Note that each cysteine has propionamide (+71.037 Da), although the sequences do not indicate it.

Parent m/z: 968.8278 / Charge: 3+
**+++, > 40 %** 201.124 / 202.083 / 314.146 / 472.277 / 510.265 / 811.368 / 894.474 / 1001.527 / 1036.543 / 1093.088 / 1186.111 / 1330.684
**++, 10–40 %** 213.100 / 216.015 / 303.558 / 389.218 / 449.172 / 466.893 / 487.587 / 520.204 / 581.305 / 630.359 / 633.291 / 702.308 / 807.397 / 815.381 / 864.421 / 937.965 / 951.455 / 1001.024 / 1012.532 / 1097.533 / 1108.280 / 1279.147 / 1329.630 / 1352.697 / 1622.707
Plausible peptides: {"SIFGEDALANVSIEKPIQQGPEAPVTGH": "high"}
Modified residues: none
Molecular formula: C128H202N34O43
Precursor error: -1.7 ppm
Matched intensity: 59%
Backbone bonds with an ion: 14 of 27
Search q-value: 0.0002
Taxon: Bos taurus
Precursor neutral mass: 2903.462 Da
Order not fixed by the main ion series: S1-I2, G4-E5, D6-A7, N10-V11, S12-K15, P16-Q19, P21-E22, P24-V25, G27-H28
Assigned peaks:
201.124: b2
213.100: y2
314.146: y3
510.265: y5
581.305: y6
702.308: b7-H2O
807.397: y8
815.381: b8-H2O
864.421: y9
894.474: y17²⁺
1001.024: y19²⁺
1001.527: y19²⁺+i
1012.532: b19-NH3²⁺
1036.543: y20²⁺
1093.088: y21²⁺
1186.111: y23²⁺
1279.147: y25²⁺
1330.684: y13
1352.697: y26²⁺

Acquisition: The sample was obtained from Bos taurus. Sample details: strain: German Holstein; material: kidney cortex and medulla; medium: total mixed ration, 15% crude protein. Protein cleavage by trypsin. The peptides were measured on Q Exactive HF.